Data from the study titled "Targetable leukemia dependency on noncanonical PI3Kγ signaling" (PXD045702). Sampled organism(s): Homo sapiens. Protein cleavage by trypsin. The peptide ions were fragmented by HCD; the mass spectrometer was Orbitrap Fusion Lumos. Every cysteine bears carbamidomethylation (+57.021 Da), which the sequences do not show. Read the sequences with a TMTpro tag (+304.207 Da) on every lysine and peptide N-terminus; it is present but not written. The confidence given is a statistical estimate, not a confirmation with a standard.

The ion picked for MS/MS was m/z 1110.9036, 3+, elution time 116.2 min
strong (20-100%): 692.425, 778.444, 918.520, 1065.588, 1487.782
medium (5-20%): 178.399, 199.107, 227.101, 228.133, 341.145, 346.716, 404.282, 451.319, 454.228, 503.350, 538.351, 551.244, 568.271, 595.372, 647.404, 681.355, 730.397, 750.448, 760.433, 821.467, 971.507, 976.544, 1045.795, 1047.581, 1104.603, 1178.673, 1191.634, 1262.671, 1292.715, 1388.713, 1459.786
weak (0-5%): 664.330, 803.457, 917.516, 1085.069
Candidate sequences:
1. VVGSMPTAGSAGS[+79.9663]VPENLNLFPEPGSK [firm, 98%]
Mass error: +0.8 ppm
Bonds covered: 18 of 26
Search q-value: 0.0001
Protein: Stromal membrane-associated protein 2 (SMAP2, Q8WU79)
Protein's organism: Homo sapiens
Peak annotations: 451.319 (y(1)+ +K), 538.351 (y(2)+ +S), 595.372 (y(3)+ +G), 692.425 (y(4)+ +P), 346.716 (y(4)++), 821.467 (y(5)+ +E), 918.520 (y(6)+ +P), 1065.588 (y(7)+ +F), 1178.673 (y(8)+ +L), 1292.715 (y(9)+ +N), 404.282 (b(1)+ +V), 503.350 (b(2)+ +V), 647.404 (b(4)+ +GS), 778.444 (b(5)+ +M), 976.544 (b(7)+ +PT), 1047.581 (b(8)+ +A), 1104.603 (b(9)+ +G), 1191.634 (b(10)+ +S), 1262.671 (b(11)+ +A), 803.457 (y(5)-H2O+), 1388.713 (b(13)-H3PO4+), 1487.782 (b(14)-H3PO4+), 750.448 (a(5)+), 199.107 (int. PT), 227.101 (int. PE), 228.133 (int. NL), 341.145 (int. PEN), 454.228 (int. PENL), 568.271 (int. PENLN), 681.355 (int. PENLNL)